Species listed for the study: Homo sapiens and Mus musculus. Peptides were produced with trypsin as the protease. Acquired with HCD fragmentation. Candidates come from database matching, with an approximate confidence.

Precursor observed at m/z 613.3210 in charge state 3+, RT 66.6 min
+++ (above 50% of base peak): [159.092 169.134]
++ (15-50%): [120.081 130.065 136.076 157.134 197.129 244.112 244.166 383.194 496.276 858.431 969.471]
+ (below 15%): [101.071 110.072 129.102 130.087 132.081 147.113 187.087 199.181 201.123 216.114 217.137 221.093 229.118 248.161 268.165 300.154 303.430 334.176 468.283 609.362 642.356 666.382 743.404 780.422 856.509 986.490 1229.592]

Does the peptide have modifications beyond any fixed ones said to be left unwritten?
No.

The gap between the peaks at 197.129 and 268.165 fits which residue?
The two peaks differ by 71.036; this matches alanine (A), residue mass 71.037.

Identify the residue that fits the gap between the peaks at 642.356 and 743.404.
The gap comes to 101.048. The residue that fits is threonine (T), residue mass 101.048.

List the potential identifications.
PVADLLGWQDTGSHITK (confident, 99%)

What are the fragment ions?
101.071 (Q immonium), 110.072 (H immonium), 129.102 (y1-H2O), 130.087 (y1-NH3), 147.113 (y1), 159.092 (W immonium), 169.134 (a2), 197.129 (b2), 201.123 (DL-CO internal), 229.118 (DL internal), 248.161 (y2), 268.165 (b3), 300.154 (ADL internal), 383.194 (b4), 468.283 (a5), 496.276 (b5), 609.362 (b6), 642.356 (y6), 666.382 (b7), 743.404 (y7), 858.431 (y8), 969.471 (y9-NH3), 986.490 (y9), 1229.592 (y11)

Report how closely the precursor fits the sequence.
The m/z calculates to 613.3196, so the error is +2.3 ppm.

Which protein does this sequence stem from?
Glutamyl aminopeptidase (Enpep, P16406, Mus musculus), residues 717 to 733.

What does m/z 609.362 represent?
Peak m/z 609.362 -> b6: the first 6 residues (PVADLL), charge 1+.

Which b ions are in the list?
b2, b3, b4, b5, b6 and b7.